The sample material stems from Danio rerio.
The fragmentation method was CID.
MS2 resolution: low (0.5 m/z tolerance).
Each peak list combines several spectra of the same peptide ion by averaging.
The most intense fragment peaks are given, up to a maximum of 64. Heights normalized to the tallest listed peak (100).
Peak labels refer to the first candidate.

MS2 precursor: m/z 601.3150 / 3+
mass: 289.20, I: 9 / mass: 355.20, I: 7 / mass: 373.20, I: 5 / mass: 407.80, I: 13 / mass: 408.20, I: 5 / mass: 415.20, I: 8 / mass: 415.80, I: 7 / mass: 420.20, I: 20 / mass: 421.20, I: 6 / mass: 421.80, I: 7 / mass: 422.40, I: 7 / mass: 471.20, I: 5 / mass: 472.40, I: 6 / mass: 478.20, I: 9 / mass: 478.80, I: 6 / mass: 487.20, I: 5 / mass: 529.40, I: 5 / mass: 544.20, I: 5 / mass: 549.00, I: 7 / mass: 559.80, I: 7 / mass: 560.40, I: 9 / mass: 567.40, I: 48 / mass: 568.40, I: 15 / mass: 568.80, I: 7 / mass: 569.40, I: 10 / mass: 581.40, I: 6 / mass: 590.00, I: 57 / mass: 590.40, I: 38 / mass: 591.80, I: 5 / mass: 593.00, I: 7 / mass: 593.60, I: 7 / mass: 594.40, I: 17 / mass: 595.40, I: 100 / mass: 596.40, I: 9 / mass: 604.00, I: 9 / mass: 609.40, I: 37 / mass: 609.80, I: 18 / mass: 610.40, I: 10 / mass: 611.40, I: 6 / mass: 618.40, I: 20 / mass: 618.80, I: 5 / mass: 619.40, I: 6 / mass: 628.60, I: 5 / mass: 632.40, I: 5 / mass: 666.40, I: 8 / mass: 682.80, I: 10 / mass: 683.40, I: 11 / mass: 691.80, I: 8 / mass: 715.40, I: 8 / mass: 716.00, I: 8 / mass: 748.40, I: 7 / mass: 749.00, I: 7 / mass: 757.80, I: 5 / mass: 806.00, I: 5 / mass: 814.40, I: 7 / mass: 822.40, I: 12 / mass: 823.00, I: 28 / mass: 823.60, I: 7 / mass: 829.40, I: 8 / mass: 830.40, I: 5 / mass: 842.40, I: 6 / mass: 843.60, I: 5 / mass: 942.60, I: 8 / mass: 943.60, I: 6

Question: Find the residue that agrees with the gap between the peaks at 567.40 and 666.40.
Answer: The spacing of 99.00 matches valine (V), whose residue mass is 99.07.

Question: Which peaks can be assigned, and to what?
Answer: y2 = 289.20, y3 = 420.20, y4 = 567.40, y5 = 666.40, y6 = 829.40, y6²⁺ = 415.20, y7 = 942.60, y11²⁺ = 715.40, y13²⁺ = 822.40, b4 = 373.20, b11²⁺ = 618.40, b4-H2O = 355.20, b9-H2O²⁺ = 478.20, b11-H2O²⁺ = 609.40, b12-H2O²⁺ = 682.80, p-H2O³⁺ = 595.40, y3 iso1 = 421.20, y4 iso1 = 568.40, y7 iso1 = 943.60

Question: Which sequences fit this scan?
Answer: SATIYNPIIYVFMNR, probability 0.99

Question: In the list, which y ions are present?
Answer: y2, y3, y4, y5, y6, y7, y11 and y13.